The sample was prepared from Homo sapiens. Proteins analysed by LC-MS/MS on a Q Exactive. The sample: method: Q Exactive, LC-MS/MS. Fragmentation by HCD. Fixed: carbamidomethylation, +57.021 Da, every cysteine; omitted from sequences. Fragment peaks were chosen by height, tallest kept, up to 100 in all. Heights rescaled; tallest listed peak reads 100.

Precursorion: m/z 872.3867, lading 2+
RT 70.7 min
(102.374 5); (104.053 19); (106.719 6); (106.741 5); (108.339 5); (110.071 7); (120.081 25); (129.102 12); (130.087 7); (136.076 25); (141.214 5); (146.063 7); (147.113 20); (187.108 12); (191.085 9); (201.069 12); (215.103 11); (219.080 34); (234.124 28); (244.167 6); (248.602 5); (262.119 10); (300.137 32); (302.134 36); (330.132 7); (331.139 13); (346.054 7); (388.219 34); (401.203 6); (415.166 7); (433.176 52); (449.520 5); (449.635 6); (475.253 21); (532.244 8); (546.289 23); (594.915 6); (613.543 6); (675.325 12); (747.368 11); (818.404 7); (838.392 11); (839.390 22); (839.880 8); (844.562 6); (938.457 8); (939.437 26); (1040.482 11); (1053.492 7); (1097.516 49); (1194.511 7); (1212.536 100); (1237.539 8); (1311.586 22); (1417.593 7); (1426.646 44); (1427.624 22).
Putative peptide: MSVDVDGTTYEASGPSK
Assignment confidence: 0.90
PTMs: none; Monoisotopic mass: 1742.7669 Da; Share of listed intensity explained: 72%; Cleavages seen: 13 of 16; Observed mass: 1742.759 Da; Stretches of unproven order: M1-S2, G14-S16
Explained peaks: 1212.536 y12, 433.176 b4, 1097.516 y11, 1426.646 y14, 302.134 internal-SVD, 219.080 b2, 388.219 y4, 300.137 b3-H2O, 939.437 y9, 136.076 imm. Y, 546.289 y6, 1311.586 y13, 475.253 y5, 147.113 y1, 104.053 imm. M, 129.102 y1-H2O, 201.069 b2-H2O, 675.325 y7, 187.108 internal-SV, 838.392 y8, 215.103 internal-VD, 1040.482 y10, 191.085 a2, 532.244 b5, 415.166 b4-H2O, 330.132 internal-DVD, 130.087 y1-NH3, 1194.511 y12-H2O, 401.203 internal-SVDV